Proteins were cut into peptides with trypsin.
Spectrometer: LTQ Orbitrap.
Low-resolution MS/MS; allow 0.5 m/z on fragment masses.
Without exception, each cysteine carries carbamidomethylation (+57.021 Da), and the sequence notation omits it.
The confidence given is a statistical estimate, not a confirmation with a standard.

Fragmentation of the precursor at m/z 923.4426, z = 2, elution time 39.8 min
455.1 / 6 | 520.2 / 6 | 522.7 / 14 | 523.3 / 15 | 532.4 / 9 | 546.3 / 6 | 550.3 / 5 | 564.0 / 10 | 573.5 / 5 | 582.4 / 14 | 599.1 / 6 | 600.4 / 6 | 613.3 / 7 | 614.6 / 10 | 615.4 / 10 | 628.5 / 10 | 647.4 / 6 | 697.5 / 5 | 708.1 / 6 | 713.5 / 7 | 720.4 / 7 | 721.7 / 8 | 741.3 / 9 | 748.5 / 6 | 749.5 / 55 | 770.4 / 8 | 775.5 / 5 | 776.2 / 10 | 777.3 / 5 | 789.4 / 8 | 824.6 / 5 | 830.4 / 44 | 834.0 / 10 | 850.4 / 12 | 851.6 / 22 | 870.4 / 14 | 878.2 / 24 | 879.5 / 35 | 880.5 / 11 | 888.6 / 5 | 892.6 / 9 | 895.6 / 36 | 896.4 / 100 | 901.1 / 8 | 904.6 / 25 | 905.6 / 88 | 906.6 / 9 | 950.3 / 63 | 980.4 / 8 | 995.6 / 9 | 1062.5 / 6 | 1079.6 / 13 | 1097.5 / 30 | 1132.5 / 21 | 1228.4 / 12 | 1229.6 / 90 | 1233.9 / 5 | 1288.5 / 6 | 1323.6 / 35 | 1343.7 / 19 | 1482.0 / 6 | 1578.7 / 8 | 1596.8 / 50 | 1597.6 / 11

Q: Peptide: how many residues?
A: Its length is 18 residues.

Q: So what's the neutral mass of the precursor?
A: It comes to 1844.871 Da, via (m/z − 1.00728) × 2.

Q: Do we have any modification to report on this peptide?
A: Yes, specifically a heavy SILAC label on K18.

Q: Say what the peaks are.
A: y8 (896.4), y11 (1229.6), b10 (950.3), y7 (749.5), b16 (1596.8), y16^2 (830.4), y8-NH3 (879.5), b13 (1323.6), b11 (1097.5), b9 (851.6), y10 (1132.5), y12 (1343.7), y5 (523.3), b11-H2O (1079.6), y8-NH3 isotope (880.5), b16 isotope (1597.6), y9 (995.6), b16-H2O (1578.7), b7-NH3 (600.4), b7-H2O (599.1)

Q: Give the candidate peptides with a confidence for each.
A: GEGGTTNPHVFPEGSEPK[+6.0201]
Certainty: 0.99
Could also be: none close

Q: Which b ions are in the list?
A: b9, b10, b11, b13 and b16.

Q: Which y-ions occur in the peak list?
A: y5, y7, y8, y9, y10, y11, y12 and y16.